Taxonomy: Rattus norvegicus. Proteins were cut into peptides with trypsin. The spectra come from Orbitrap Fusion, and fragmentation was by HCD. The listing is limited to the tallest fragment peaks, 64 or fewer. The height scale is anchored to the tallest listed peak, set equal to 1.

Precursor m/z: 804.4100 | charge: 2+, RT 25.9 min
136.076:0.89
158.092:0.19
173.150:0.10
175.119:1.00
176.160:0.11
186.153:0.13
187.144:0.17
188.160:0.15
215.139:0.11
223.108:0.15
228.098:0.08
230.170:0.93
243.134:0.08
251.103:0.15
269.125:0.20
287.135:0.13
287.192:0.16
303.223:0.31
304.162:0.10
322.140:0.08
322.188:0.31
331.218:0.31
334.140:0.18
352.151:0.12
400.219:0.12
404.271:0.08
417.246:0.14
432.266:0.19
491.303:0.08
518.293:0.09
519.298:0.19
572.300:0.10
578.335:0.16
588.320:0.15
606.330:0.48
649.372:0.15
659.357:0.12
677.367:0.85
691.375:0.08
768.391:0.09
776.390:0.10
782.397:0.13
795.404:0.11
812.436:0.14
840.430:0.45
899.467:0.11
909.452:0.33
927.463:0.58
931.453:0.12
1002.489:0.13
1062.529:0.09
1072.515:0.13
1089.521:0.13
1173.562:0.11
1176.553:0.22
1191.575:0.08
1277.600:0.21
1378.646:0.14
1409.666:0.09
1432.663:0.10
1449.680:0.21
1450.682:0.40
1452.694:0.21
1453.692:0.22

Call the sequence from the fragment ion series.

Given a precursor m/z of 804.4100 and a charge of 2+, the neutral mass equals 1606.805 Da.

y series, reading in from the C-terminus, initial value water plus a proton (19.018):
y1 175.119: +156.101 = R
y2 304.162: +129.043 = E
y3 417.246: +113.084 = L/I
y4 518.293: +101.047 = T
y6 768.391: +250.098 = a mass that would fit S + Y
y7 931.453: +163.062 = Y
y8 1002.489: +71.036 = A
y9 1089.521: +87.032 = S
y10 1176.553: +87.032 = S
y11 1277.600: +101.047 = T
Final y -> MH+: 330.21 = T with the terminal +229.16

The b series goes from the N-terminus, and its starting value is a proton (1.007):
b1 331.218: +330.211 = T with the terminal +229.16
b2 432.266: +101.048 = T
b3 519.298: +87.032 = S
b4 606.330: +87.032 = S
b5 677.367: +71.037 = A
b6 840.430: +163.063 = Y
b7 927.463: +87.033 = S
b9 1191.575: +264.112 = a mass that would fit T + Y
Beyond the last b ion, up to the whole peptide (MH+, less water): 398.23 = a gap, left open

Between the cleavages of b 927.463 and y 518.293, by the precursor mass: 163.06 = Y

Matched peptide: (+229.16)-TTSSAYSYTLER. Calculated mass: 1606.804 Da. The steps do not tell L from I, so the letters chosen there are not shown by the ladders.

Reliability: secure, 99%
Ion assignments: 136.076 is Imm-Y; 158.092 is y1-NH3; 175.119 is y1; 187.144 is int(TL-CO); 215.139 is int(TL); 223.108 is int(YS-CO); 230.170 is whole tag; 243.134 is int(LE); 251.103 is int(YS); 287.135 is y2-NH3; 303.223 is a1; 304.162 is y2; 322.140 is int(SAY); 331.218 is b1; 334.140 is int(SYT-H2O); 352.151 is int(SYT); 400.219 is y3-NH3; 404.271 is a2; 417.246 is y3; 432.266 is b2; 491.303 is a3; 518.293 is y4; 519.298 is b3; 578.335 is a4; 588.320 is b4-H2O; 606.330 is b4; 649.372 is a5; 659.357 is b5-H2O; 677.367 is b5; 768.391 is y6; 795.404 is parent-H2O^2; 812.436 is a6; 840.430 is b6; 899.467 is a7; 909.452 is b7-H2O; 927.463 is b7; 931.453 is y7; 1002.489 is y8; 1072.515 is b8-H2O; 1089.521 is y9; 1173.562 is b9-H2O; 1176.553 is y10; 1191.575 is b9; 1277.600 is y11